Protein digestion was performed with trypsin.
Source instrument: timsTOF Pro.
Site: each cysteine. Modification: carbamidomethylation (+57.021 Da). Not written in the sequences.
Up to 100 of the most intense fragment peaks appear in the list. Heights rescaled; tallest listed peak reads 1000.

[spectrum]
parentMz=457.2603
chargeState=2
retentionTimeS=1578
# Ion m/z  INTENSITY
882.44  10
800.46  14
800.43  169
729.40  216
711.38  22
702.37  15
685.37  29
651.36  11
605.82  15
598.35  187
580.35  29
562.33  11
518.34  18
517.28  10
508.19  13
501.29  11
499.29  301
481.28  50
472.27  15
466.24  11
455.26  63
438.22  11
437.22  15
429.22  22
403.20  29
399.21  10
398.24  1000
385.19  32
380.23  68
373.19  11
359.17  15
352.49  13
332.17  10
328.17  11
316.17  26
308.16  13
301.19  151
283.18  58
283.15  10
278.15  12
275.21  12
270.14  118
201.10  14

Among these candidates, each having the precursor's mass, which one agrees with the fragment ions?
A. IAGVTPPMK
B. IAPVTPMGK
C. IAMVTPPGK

Candidate C. b and y ions with a match: 4 for A, 2 for B and 7 for C.

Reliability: 99%
Ions assigned:
283.18,y3-H2O
301.19,y3
316.17,b3
332.17,internal MVT
380.23,y4-H2O
398.24,y4
403.20,internal AMVT
429.22,internal MVTP
481.28,y5-H2O
499.29,y5
580.35,y6-H2O
598.35,y6
711.38,y7-H2O
729.40,y7
800.43,y8